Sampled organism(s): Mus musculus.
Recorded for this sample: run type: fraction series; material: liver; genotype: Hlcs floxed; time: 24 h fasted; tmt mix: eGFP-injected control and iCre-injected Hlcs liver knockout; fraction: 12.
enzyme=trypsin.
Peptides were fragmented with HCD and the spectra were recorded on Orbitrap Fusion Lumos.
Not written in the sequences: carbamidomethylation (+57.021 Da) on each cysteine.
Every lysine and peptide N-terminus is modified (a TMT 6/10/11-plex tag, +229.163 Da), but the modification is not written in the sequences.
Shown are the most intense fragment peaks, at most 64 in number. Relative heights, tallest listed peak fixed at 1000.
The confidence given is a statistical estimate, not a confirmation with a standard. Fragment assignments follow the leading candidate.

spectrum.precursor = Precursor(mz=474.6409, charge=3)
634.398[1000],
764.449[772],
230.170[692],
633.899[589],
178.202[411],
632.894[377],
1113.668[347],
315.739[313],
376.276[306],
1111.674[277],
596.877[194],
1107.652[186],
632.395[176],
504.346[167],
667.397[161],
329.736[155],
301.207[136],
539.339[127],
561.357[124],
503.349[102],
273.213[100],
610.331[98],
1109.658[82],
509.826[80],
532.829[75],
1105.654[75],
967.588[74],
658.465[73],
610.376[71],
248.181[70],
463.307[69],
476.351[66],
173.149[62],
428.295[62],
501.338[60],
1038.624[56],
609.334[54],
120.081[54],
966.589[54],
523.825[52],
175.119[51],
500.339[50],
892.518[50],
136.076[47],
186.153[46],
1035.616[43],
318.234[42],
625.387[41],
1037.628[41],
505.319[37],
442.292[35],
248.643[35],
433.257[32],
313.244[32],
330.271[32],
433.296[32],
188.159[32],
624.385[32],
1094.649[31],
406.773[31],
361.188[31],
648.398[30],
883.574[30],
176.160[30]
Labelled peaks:
136.076,imm. Y
230.170,whole tag
273.213,a_1
301.207,b_1
329.736,b_2^2
376.276,y_1
406.773,b_4^2
442.292,b_5^2
523.825,b_6^2
539.339,y_2
561.357,y_6^2
610.376,y_3
658.465,b_2
667.397,y_4
764.449,y_5
883.574,b_5
Candidate peptides:
  AKPGAYK (99%)
PTMs: only the fixed ones
Theoretical neutral mass: 1420.9011 Da
Explained intensity: 33%
Backbone bonds with an ion: 6 of 6
Source protein: BOS complex subunit NOMO1 (Nomo1, Q6GQT9)
Neutral mass: 1420.901 Da
Residues whose order the peaks leave open: none